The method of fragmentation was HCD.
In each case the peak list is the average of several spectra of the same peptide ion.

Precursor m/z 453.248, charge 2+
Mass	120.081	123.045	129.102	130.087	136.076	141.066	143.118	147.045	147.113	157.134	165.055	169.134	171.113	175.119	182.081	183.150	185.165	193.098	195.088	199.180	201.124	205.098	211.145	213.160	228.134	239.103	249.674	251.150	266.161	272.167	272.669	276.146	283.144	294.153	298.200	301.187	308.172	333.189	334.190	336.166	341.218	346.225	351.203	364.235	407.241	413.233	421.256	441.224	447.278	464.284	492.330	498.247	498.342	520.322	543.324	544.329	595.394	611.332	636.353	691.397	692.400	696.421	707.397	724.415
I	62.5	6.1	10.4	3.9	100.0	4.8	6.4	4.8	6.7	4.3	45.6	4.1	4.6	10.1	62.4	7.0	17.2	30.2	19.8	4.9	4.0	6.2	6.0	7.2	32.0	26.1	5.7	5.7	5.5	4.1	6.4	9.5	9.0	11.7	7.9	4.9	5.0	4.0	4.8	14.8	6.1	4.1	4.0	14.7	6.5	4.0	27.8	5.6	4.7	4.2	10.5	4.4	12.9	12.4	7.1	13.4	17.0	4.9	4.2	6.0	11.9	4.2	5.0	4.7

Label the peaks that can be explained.
ion	m/z
imm. F	120.081
imm. Y	136.076
y1	182.081
internal HG	195.088
a2	199.180
internal FG	205.098
y2	239.103
internal IH	251.150
internal HGV	294.153
internal IHG	308.172
b3-H2O	346.225
b3	364.235
internal IHGV	407.241
b4	421.256
internal HGVF	441.224
a5	492.330
b5	520.322
a7	696.421
b7	724.415

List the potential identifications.
LIHGVFGY
Conf.: secure, 99%

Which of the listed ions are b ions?
b3, b4, b5 and b7.